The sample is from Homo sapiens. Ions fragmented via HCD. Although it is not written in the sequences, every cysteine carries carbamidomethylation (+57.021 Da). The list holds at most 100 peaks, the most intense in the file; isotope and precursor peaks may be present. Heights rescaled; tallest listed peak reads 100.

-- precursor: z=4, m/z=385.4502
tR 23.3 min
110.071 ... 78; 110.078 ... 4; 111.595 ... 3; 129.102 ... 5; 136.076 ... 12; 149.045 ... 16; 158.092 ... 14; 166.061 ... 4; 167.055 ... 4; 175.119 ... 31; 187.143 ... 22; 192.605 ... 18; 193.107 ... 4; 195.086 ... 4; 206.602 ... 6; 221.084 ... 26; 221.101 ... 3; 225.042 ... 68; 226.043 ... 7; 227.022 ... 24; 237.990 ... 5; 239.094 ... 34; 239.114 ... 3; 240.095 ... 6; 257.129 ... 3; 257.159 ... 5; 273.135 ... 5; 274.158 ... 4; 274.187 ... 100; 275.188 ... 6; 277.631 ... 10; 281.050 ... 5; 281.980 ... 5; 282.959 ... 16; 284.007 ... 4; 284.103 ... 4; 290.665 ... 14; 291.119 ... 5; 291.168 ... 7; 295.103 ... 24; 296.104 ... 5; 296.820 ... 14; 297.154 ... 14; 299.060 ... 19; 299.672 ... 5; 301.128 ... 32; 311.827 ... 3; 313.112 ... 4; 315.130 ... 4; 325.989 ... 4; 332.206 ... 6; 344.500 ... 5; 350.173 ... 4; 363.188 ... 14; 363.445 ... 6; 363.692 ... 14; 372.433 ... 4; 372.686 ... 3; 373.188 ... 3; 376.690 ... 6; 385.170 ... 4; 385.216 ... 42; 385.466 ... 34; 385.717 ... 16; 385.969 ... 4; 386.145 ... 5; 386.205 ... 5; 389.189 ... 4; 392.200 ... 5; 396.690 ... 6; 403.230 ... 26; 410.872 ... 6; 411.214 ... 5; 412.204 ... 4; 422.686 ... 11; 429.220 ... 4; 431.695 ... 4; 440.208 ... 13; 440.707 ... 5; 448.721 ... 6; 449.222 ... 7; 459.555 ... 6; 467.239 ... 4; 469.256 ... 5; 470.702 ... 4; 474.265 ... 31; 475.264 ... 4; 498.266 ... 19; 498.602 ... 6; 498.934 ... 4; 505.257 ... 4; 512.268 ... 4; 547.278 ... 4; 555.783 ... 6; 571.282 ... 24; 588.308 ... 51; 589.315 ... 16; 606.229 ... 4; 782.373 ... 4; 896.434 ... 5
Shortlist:
1) KYHTINGHNAEVR, probability 99%
PTMs: none; Elemental formula: C66H103N23O20; Calculated mass: 1537.7750 Da; Error: -2.1 ppm; Source protein: Heterogeneous nuclear ribonucleoproteins A2/B1 (HNRNPA2B1, P22626); Position in protein: 173-185; Taxon: Homo sapiens; Measured neutral mass: 1537.772 Da
Ions assigned: 110.07 immonium H, 136.08 immonium Y, 158.09 y1-NH3+, 175.12 y1+, 195.09 int GH, 206.60 b3-NH3++, 221.10 int HT-H2O, 239.11 int HT, 257.13 b4-NH3++, 257.16 y2-NH3+, 273.14 int YH-CO, 274.16 b2-H2O+, 274.19 y2+, 275.19 y2+ isotope, 301.13 int YH, 315.13 int NAE, 363.19 y6++, 385.22 y3-H2O+, 386.21 int TING, 403.23 y3+, 411.21 b3-H2O+, 412.20 b3-NH3+, 429.22 b3+, 440.21 y8-NH3++, 440.71 y8-NH3++ isotope, 448.72 y8++, 467.24 b8-H2O++, 474.27 y4+, 475.26 y4+ isotope, 505.26 y9++, 512.27 b4-H2O+, 547.28 y10-NH3++, 555.78 y10++, 571.28 y5-NH3+, 588.31 y5+, 589.32 y5+ isotope, 896.43 y8+